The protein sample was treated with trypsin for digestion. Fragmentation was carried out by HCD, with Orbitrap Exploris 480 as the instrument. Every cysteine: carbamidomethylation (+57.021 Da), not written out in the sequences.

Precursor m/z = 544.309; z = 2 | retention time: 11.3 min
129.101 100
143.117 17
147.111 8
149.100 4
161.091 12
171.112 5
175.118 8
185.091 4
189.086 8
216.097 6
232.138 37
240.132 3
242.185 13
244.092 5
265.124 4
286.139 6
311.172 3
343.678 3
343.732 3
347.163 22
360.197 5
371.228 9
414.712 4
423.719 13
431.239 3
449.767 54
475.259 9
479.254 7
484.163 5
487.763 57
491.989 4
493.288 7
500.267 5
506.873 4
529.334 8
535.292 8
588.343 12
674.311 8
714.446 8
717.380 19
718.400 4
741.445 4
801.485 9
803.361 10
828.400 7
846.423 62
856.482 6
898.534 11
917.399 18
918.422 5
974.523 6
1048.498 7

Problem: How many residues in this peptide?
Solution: The peptide has 9 residues.

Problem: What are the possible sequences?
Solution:
1. IKEELKN[Deamidated]GR (prob. 0.99)

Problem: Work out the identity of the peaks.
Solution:
mz,ion
175.118,y1
232.138,y2
347.163,y3
475.259,y4
588.343,y5
717.380,y6
846.423,y7
423.719,y7++
974.523,y8
487.763,y8++
242.185,b2
371.228,b3
500.267,b4
741.445,b6
856.482,b7
828.400,y7-H2O
414.712,y7-H2O++
479.254,y8-NH3++
535.292,precursor-H2O++

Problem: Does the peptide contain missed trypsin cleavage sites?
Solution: The chain stayed uncut after K2 and K6, which makes 2.

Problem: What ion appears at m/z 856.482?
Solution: The annotation at m/z 856.482 is b7, which stands for the first 7 residues (IKEELKN), charge 1+.